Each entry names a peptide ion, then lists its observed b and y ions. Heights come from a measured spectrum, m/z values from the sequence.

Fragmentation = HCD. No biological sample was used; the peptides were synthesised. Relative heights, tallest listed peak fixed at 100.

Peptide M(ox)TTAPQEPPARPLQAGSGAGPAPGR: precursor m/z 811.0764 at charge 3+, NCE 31
(175.119,1) (y1);
(249.090,22) (b2);
(329.193,1) (y3);
(350.138,7) (b3);
(421.175,6) (b4);
(497.283,1) (y5);
(554.305,2) (y6);
(625.342,1) (y7);
(682.363,1) (y8);
(696.379,2) (y15 2+);
(769.395,1) (y9);
(775.329,2) (b7);
(780.424,4) (y17 2+);
(826.417,2) (y10);
(828.950,72) (y18 2+);
(893.471,10) (y19 2+);
(897.454,1) (y11);
(957.501,5) (y20 2+);
(1006.027,100) (y21 2+);
(1025.512,1) (y12);
(1041.546,15) (y22 2+);
(1092.069,11) (y23 2+);
(1142.593,2) (y24 2+);
(1235.649,2) (y14)

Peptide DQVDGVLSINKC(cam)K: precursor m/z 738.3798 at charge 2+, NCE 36
(147.113,3) (y1);
(244.093,100) (b2);
(307.143,23) (y2);
(343.161,6) (b3);
(431.744,2) (y7 2+);
(435.238,13) (y3);
(458.188,2) (b4);
(509.789,3) (y9 2+);
(515.210,5) (b5);
(549.281,25) (y4);
(567.303,4) (y10 2+);
(614.278,3) (b6);
(616.837,2) (y11 2+);
(662.365,9) (y5);
(749.397,27) (y6);
(862.482,32) (y7);
(961.550,5) (y8);
(1018.571,18) (y9);
(1133.598,22) (y10);
(1232.667,9) (y11)

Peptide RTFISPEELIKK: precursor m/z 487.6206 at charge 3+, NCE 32
(147.113,16) (y1);
(251.192,1) (y4 2+);
(258.156,5) (b2);
(259.658,1) (b4 2+);
(275.208,25) (y2);
(303.174,8) (b5 2+);
(315.713,2) (y5 2+);
(388.292,13) (y3);
(405.224,100) (b3);
(416.222,1) (b7 2+);
(428.761,55) (y7 2+);
(472.277,9) (y8 2+);
(501.376,16) (y4);
(518.309,94) (b4);
(605.341,81) (b5);
(630.419,30) (y5);
(759.461,28) (y6);
(831.436,11) (b7);
(856.514,50) (y7);
(943.546,11) (y8);
(960.479,7) (b8);
(1073.563,3) (b9)

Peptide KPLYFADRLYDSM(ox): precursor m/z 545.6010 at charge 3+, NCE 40
(166.053,100) (y1);
(226.155,25) (b2);
(253.085,32) (y2);
(339.239,18) (b3);
(368.112,3) (y3);
(496.272,12) (b8 2+);
(502.302,21) (b4);
(552.814,5) (b9 2+);
(634.345,4) (b10 2+);
(649.371,8) (b5);
(691.859,14) (b11 2+);
(835.435,2) (b7);
(915.388,2) (y7);
(991.536,2) (b8)

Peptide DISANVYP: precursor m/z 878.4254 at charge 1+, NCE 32
(116.071,11) (y1);
(229.118,39) (b2);
(279.134,25) (y2);
(316.150,30) (b3);
(387.187,17) (b4);
(501.230,53) (b5);
(600.299,100) (b6);
(763.362,10) (b7)

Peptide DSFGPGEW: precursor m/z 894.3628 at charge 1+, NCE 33
(203.066,2) (b2);
(205.097,19) (y1);
(334.140,8) (y2);
(350.135,2) (b3);
(391.161,7) (y3);
(488.214,100) (y4);
(545.235,31) (y5);
(561.230,3) (b6);
(690.273,7) (b7);
(692.304,7) (y6)

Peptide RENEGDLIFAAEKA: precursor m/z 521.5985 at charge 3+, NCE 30
(218.150,21) (y2);
(293.633,2) (b5 2+);
(318.671,14) (y6 2+);
(347.193,10) (y3);
(351.146,6) (b6 2+);
(375.213,2) (y7 2+);
(400.194,2) (b3);
(407.688,2) (b7 2+);
(418.230,34) (y4);
(464.230,3) (b8 2+);
(489.267,41) (y5);
(489.269,41) (y9 2+);
(529.237,4) (b4);
(586.258,4) (b5);
(636.335,79) (y6);
(701.285,95) (b6);
(749.419,13) (y7);
(814.369,100) (b7);
(927.453,39) (b8);
(1074.521,3) (b9)

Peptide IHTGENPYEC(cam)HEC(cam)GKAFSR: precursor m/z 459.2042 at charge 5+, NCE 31
(175.119,56) (y1);
(251.150,100) (b2);
(262.151,18) (y2);
(352.198,20) (b3);
(409.219,55) (y3);
(413.205,33) (y7 2+);
(477.727,17) (y8 2+);
(480.257,72) (y4);
(515.219,51) (y12 3+);
(538.262,43) (b5);
(546.256,31) (y9 2+);
(547.570,65) (y13 3+);
(626.271,26) (y10 2+);
(652.305,30) (b6);
(665.373,15) (y6);
(690.793,50) (y11 2+);
(772.324,59) (y12 2+);
(820.851,13) (y13 2+);
(825.404,22) (y7);
(954.446,19) (y8)

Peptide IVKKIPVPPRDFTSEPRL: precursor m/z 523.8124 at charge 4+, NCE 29
(132.102,3) (y1);
(193.132,1) (y3 2+);
(213.160,5) (b2);
(291.721,1) (b5 2+);
(340.247,2) (b6 2+);
(341.255,1) (b3);
(385.256,13) (y3);
(389.781,7) (b7 2+);
(438.307,2) (b8 2+);
(438.898,13) (y11 3+);
(469.350,5) (b4);
(504.272,2) (y13 3+);
(514.298,2) (y4);
(560.791,1) (y9 2+);
(582.434,5) (b5);
(584.665,1) (y15 3+);
(609.317,15) (y10 2+);
(627.363,6) (y16 3+);
(657.844,100) (y11 2+);
(660.386,4) (y17 3+);
(707.378,3) (y12 2+);
(755.904,18) (y13 2+);
(778.555,2) (b7);
(812.446,3) (y14 2+);
(876.494,2) (y15 2+)